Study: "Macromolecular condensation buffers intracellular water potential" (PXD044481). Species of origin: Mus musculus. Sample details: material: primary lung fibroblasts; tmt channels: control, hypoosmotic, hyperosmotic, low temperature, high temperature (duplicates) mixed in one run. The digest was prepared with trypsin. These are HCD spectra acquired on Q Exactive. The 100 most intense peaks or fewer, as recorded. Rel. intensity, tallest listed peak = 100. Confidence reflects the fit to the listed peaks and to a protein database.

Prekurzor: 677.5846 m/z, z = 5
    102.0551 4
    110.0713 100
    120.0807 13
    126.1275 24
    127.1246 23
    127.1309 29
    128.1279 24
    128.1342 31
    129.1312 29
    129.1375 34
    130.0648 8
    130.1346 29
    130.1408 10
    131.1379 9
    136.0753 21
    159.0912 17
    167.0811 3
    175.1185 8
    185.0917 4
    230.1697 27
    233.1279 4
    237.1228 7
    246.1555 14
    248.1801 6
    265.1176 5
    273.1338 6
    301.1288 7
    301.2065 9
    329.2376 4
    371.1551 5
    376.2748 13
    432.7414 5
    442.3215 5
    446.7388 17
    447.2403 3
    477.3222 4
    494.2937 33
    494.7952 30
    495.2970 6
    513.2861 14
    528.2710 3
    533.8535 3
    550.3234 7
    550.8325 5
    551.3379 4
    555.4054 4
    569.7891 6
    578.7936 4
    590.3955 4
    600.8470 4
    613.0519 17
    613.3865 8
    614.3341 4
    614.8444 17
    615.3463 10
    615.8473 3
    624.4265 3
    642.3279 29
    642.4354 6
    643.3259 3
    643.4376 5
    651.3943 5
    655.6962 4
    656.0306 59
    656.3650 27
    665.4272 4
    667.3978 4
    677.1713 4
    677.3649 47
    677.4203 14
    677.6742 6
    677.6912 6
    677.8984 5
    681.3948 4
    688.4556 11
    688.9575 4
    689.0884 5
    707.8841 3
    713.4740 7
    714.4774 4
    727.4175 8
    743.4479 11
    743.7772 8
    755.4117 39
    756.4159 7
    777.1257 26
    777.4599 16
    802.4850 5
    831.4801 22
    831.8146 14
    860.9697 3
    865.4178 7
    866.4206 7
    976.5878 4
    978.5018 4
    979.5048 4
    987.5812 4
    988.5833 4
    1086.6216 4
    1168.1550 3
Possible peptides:
1. [TMT6plex]-APDELHYTYLDTFGRPVIVAYK[TMT6plex]K[TMT6plex] | secure
Calculated monoisotopic mass: 3382.8898 Da | Precursor mass error: -0.9 ppm | Bond coverage: 14 of 22 | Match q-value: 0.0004 | Observed mass: 3382.887 Da
Ion assignments:
E immonium	102.0551
H immonium	110.0713
F immonium	120.0807
reporter	126.1275
reporter	127.1246
reporter	127.1309
reporter	128.1279
reporter	128.1342
reporter	129.1312
reporter	129.1375
reporter	130.1346
reporter	130.1408
reporter	131.1379
Y immonium	136.0753
tag ion	230.1697
internal YT-CO	237.1228
internal YT	265.1176
internal HY-CO	273.1338
internal HY	301.1288
b(1)	301.2065
y(1)	376.2748
b(6)++	446.7388
b(6)++ 13C	447.2403
b(3)	513.2861
b(7)++	528.2710
y(5)++	533.8535
b(8)-H2O++	569.7891
b(8)++	578.7936
y(6)++	590.3955
y(12)+++	613.0519
y(12)+++ 13C	613.3865
a(4)	614.3341
b(4)	642.3279
b(4) 13C	643.3259
y(13)+++	651.3943
y(8)++	688.4556
y(8)++ 13C	688.9575
y(14)+++	689.0884
a(5)	727.4175
y(15)+++	743.4479
y(15)+++ 13C	743.7772
b(5)	755.4117
b(5) 13C	756.4159
y(16)+++	777.1257
y(16)+++ 13C	777.4599
y(17)+++	831.4801
y(17)+++ 13C	831.8146
y(13)++	976.5878